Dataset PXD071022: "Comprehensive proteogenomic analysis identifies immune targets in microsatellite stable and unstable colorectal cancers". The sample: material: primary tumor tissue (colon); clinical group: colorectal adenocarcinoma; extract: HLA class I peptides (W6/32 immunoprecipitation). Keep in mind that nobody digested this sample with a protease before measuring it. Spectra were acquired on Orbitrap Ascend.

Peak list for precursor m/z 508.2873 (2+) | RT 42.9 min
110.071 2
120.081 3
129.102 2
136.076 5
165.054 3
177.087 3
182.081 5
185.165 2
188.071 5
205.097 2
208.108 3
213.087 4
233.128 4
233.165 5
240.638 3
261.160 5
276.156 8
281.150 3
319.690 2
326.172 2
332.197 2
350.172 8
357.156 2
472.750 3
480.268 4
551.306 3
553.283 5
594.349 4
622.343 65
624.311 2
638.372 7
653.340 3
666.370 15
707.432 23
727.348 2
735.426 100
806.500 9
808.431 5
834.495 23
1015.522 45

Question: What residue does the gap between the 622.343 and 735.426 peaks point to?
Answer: The match is leucine or isoleucine (L/I): gap 113.083, residue mass 113.084.

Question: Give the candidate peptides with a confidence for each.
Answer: SRVHAALVY
Confidence: 0.99
Close rivals: -

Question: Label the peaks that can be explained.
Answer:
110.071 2 imm(H)
120.081 3 ?
129.102 2 ?
136.076 5 imm(Y)
165.054 3 ?
177.087 3 ?
182.081 5 y1
185.165 2 ?
188.071 5 ?
205.097 2 ?
208.108 3 ?
213.087 4 ?
233.128 4 ?
233.165 5 ?
240.638 3 b4++
261.160 5 ?
276.156 8 b5++
281.150 3 y2
319.690 2 ?
326.172 2 ?
332.197 2 ?
350.172 8 ?
357.156 2 ?
472.750 3 ?
480.268 4 b4
551.306 3 b5
553.283 5 ?
594.349 4 a6
622.343 65 b6
624.311 2 ?
638.372 7 ?
653.340 3 ?
666.370 15 ?
707.432 23 a7
727.348 2 ?
735.426 100 b7
806.500 9 a8
808.431 5 ?
834.495 23 b8
1015.522 45 ?

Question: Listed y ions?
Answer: y1 and y2.